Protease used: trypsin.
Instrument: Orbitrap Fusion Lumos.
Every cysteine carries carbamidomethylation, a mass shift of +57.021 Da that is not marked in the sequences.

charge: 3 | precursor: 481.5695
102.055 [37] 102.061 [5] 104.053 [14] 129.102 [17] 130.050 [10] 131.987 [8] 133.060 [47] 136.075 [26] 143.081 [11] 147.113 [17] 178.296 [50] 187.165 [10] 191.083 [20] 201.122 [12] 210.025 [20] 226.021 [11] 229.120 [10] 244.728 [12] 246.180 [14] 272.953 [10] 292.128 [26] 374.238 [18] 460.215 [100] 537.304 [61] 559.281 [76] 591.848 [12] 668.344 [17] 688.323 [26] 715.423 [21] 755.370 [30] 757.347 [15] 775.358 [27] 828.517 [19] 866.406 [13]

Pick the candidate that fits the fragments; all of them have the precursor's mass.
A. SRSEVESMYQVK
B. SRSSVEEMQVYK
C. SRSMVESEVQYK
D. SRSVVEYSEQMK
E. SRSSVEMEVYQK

Candidate A: SRSEVESMYQVK.

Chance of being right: 0.99
Peak labels: 102.055 [imm(E)] | 104.053 [imm(M)] | 129.102 [y1-H2O] | 136.075 [imm(Y)] | 147.113 [y1] | 201.122 [EV-CO internal] | 229.120 [EV internal] | 246.180 [y2] | 292.128 [YQ internal] | 374.238 [y3] | 460.215 [b4] | 537.304 [y4] | 559.281 [b5] | 668.344 [y5] | 688.323 [b6] | 755.370 [y6] | 757.347 [b7-H2O] | 775.358 [b7] | 866.406 [y7-H2O]